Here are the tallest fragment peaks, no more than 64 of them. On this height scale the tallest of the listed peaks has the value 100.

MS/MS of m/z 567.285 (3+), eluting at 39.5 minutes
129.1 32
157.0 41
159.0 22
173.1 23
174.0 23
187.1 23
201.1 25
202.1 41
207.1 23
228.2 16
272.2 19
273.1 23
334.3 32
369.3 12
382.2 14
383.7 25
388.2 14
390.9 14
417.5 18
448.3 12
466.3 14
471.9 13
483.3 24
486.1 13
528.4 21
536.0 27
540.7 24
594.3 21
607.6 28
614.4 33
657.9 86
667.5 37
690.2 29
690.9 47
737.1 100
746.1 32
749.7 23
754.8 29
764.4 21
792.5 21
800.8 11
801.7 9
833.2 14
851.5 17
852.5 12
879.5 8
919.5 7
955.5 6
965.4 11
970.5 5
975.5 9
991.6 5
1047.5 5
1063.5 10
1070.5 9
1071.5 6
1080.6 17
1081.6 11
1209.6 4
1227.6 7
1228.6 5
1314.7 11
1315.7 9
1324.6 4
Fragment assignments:
| m/z | ion |
|---|---|
| 466.3 | y3 +YRK |
| 594.3 | y4 +Q |
| 764.4 | y6 +GI |
| 851.5 | y7 +S |
| 965.4 | y8 +N |
| 483.3 | y8++ |
| 1080.6 | y9 +D |
| 540.7 | y9++ |
| 1227.6 | y10 +F |
| 614.4 | y10++ |
| 1314.7 | y11 +S |
| 657.9 | y11++ |
| 749.7 | y13++ +AI |
| 202.1 | b2 +NS |
| 273.1 | b3 +A |
| 129.1 | y1-H2O |
| 448.3 | y3-H2O |
| 417.5 | y7-H2O++ |
| 1063.5 | y9-NH3 |
| 1209.6 | y10-H2O |
| 919.5 | b9-NH3 |
| 975.5 | b10-H2O |
| 174.0 | a2 |
| 1081.6 | y9 13C |
| 1228.6 | y10 13C |
| 1315.7 | y11 13C |
Putative peptide: NSAISFDNSGIQYRK (very high)
Modifications: none; Explained intensity: 39%; Cleavages seen: 10 of 14; Source protein: Gamma-aminobutyric acid receptor subunit beta-3 (Gabrb3, P63080); Position in protein: 390-404; Protein's organism: Mus musculus; Precursor neutral mass: 1698.833 Da; Order not fixed by the main ion series: N1-S2, G10-I11, Y13-K15

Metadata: The sample was obtained from Mus musculus. For digestion, trypsin was used. The instrument was Orbitrap Fusion, and the fragmentation method was HCD. Expect fragment mass errors of up to 0.5 m/z.